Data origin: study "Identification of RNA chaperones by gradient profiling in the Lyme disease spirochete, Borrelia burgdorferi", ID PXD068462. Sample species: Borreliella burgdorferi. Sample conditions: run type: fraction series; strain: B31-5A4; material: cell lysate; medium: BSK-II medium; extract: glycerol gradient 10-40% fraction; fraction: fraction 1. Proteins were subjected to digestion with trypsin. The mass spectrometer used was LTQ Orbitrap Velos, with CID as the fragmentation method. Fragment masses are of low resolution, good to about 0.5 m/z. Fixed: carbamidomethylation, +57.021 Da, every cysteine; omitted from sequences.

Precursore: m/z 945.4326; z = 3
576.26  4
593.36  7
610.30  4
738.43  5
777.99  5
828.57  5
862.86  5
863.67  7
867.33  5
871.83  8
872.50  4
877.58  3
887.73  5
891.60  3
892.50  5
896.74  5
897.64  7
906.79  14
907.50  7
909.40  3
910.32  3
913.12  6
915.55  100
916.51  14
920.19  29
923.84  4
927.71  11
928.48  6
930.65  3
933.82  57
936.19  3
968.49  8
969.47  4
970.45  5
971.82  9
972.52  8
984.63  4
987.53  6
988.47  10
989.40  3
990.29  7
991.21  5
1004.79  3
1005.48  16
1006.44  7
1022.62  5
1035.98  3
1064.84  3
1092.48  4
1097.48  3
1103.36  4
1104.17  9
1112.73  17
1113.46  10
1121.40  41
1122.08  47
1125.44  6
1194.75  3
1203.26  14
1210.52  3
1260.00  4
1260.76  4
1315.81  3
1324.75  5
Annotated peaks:
576.26 → b5-17
610.30 → y6
738.43 → y7
777.99 → y14^2
828.57 → y15^2
867.33 → y8
871.83 → y16^2
892.50 → b8
906.79 → y17-18^2 or y17-17^2
915.55 → y17^2
933.82 → b17^2
968.49 → y9
969.47 → y9+i
971.82 → y18^2
987.53 → b9-18
988.47 → b9-17
989.40 → b9-17+i
1005.48 → b9
1006.44 → b9+i
1022.62 → y19^2
1092.48 → b10
1104.17 → b20-18^2
1113.46 → b20^2
1121.40 → y21^2
1203.26 → y22^2
1210.52 → y11
Possible sequences:
1) SVENYPTTISSTTENNQTEQSSTSTK, very high
Modifications: none; Formula: C114H184N32O52; Calculated mass: 2833.2737 Da; Explained intensity: 57%; Bond coverage: 13 of 25; Measured neutral mass: 2833.276 Da; Order taken from the database: S1-N4, P6-T7, T13-N15, N16-Q17, S21-K26